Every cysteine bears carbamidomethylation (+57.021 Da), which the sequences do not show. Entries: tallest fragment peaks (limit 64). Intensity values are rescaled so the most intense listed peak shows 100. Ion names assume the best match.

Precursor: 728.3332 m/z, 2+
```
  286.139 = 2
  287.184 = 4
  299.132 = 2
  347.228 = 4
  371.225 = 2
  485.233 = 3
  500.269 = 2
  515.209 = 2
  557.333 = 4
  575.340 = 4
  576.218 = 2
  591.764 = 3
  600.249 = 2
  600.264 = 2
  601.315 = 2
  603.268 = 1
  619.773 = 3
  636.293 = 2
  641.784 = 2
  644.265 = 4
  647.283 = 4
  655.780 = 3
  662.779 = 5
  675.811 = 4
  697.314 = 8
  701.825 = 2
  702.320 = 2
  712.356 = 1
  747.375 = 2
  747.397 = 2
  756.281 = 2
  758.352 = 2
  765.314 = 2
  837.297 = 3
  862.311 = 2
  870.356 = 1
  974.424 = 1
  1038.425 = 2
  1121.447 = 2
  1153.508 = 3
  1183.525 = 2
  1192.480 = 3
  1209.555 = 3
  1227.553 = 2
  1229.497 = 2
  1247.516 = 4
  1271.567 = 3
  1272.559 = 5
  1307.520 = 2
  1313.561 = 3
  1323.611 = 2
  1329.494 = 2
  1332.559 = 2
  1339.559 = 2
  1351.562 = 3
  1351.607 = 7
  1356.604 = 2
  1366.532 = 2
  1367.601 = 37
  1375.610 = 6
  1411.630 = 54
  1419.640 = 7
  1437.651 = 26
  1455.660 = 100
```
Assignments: y3+ = 347.228 | y5+ = 575.340 | y12+ = 1227.553 | y13+ = 1356.604 | b3+ = 286.139 | y5-H2O+ = 557.333 | y11-NH3+ = 1153.508 | y13-NH3+ = 1339.559 | b12-H2O+ = 1192.480 | precursor+ = 1455.660
Sequence: VEGTGVLGDEVTVK with an iron(III) ion in place of three protons (+52.911 Da); the site is not settled
Reliability: tentative
Other possibilities: none found

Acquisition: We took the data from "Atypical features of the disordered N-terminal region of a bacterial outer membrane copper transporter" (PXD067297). The sample was prepared from Caulobacter vibrioides NA1000. Experimental condition: strain: NA1000; medium: PYE. The digestion used trypsin. The peptides were measured on timsTOF Pro.